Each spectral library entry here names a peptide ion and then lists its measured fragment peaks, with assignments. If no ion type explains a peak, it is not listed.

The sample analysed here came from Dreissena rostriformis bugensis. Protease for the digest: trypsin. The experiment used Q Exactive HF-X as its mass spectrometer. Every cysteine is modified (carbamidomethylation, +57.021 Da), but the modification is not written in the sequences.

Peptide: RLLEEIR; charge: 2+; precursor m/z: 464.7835
  102.055|17 E immonium
  112.087|14 R-NH3 immonium
  157.110|14 y1-H2O
  158.092|21 y1-NH3
  175.119|100 y1
  271.176|14 y2-NH3
  288.203|93 y2
  383.277|7 b3
  417.244|11 y3
  456.271|47 p-NH3^2+
  495.294|8 b4-NH3
  512.321|24 b4
  613.366|37 a5
  624.335|17 b5-NH3
  641.361|78 b5
  659.376|25 y5
  726.451|10 a6
  754.448|9 b6
  755.434|6 y6-NH3
  772.455|27 y6
Estimated probability: 98%

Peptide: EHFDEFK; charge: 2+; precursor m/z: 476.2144
  102.055|20 a1
  110.072|77 H immonium
  120.081|81 F immonium
  129.103|100 y1-H2O
  130.087|33 y1-NH3
  147.113|51 y1
  239.114|7 a2
  249.099|50 b2-H2O
  267.109|26 b2
  294.182|30 y2
  392.144|13 int. FDE
  396.163|9 b3-H2O
  405.214|11 y3-H2O
  411.691|8 y6^2+
  423.223|6 y3
  467.210|7 p-H2O^2+
  511.194|22 b4-H2O
  529.198|8 b4
  538.253|8 y4
  640.232|11 b5-H2O
  685.318|24 y5
Estimated probability: 99%

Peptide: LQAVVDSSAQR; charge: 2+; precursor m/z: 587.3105
  101.072|10 Q immonium
  175.119|34 y1
  225.123|24 b2-NH3
  242.150|75 b2
  286.150|8 y2-NH3
  299.171|5 int. QAV
  313.187|45 b3
  384.260|5 a4
  412.254|6 b4
  461.246|10 y4
  521.769|8 y10-H2O^2+
  548.280|49 y5
  663.303|41 y6
  762.372|67 y7
  861.443|38 y8
  915.455|5 y9-NH3
  932.478|100 y9
  1043.514|9 y10-NH3
Estimated probability: 90%